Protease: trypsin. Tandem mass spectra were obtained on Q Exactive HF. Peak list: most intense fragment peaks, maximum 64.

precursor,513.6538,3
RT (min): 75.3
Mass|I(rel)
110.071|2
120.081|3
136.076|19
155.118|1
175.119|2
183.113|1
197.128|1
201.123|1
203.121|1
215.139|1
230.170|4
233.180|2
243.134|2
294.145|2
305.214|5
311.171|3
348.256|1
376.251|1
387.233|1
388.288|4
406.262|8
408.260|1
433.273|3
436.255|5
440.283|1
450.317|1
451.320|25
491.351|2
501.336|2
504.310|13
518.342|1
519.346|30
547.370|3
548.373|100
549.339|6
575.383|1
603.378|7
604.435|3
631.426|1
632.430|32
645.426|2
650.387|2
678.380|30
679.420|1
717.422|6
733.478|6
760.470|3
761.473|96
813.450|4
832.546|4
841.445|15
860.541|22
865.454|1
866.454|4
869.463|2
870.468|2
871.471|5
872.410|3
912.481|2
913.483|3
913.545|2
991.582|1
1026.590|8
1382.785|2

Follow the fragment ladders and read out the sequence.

The uncharged mass of the precursor at m/z 513.6538 (3+) is 1537.940 Da.

The b series is read from the N-terminus and starts from a proton (1.007):
b1 406.262: +405.255 = T with the terminal +304.21
b2 519.346: +113.084 = L/I
b3 632.430: +113.084 = L/I
b4 761.473: +129.043 = E
b5 860.541: +99.068 = V
b6 991.582: +131.041 = M
End of the b ladder to MH+ - H2O: 529.35 = maybe K(+304.21) + P; order not shown

That gives [TMTpro]-TLLEVM[529.35]; these steps do not settle the rest. Leu and Ile weigh the same, so both are written L.

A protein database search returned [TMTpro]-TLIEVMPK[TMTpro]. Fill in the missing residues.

PK[TMTpro] accounts for the 529.35 gap (calc. 529.355).
The peptide's calculated mass is 1537.940 Da.

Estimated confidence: 99%
Ion assignments: 215.139 is internal-IE-CO, 243.134 is internal-IE, 305.214 is intact tag, 406.262 is b1, 451.320 is y1, 491.351 is a2, 501.336 is b2-H2O, 519.346 is b2, 548.373 is y2, 604.435 is a3, 632.430 is b3, 733.478 is a4, 760.470 is y4-H2O, 761.473 is b4, 832.546 is a5, 860.541 is b5, 991.582 is b6